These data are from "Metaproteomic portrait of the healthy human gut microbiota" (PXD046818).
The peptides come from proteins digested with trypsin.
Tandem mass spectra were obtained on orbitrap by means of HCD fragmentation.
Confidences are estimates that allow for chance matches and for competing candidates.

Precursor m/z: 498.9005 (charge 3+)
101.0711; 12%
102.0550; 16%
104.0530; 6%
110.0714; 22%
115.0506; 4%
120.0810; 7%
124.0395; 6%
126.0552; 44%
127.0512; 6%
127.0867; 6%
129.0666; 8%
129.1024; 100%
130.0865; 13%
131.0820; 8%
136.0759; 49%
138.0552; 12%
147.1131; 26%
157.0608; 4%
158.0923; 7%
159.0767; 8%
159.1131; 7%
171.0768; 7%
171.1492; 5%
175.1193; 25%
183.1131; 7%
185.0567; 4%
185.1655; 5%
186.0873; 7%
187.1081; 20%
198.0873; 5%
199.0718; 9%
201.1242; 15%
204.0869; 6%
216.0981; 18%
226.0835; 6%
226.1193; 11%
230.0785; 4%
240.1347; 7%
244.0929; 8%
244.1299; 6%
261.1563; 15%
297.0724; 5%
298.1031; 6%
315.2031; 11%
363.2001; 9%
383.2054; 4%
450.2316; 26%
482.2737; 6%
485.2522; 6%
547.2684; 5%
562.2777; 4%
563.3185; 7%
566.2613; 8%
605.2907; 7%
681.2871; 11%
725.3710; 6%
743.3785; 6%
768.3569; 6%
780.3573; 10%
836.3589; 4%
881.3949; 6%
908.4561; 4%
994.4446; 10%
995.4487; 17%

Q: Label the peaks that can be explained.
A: {"y1": 147.1131, "y2": 261.1563, "y2++": 131.0820, "y5": 566.2613, "y6": 681.2871, "y7": 780.3573, "y8": 908.4561, "y10++": 547.2684, "b2": 244.0929, "y1-H2O": 129.1024, "y1-NH3": 130.0865, "y2-NH3": 244.1299, "b2-H2O": 226.0835, "a2": 216.0981, "immonium Q": 101.0711, "immonium E": 102.0550, "immonium M": 104.0530}

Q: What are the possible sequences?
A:
#1 NESAGQKVDSSMNK [0.99]

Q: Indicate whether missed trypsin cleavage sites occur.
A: 1 missed, following K7.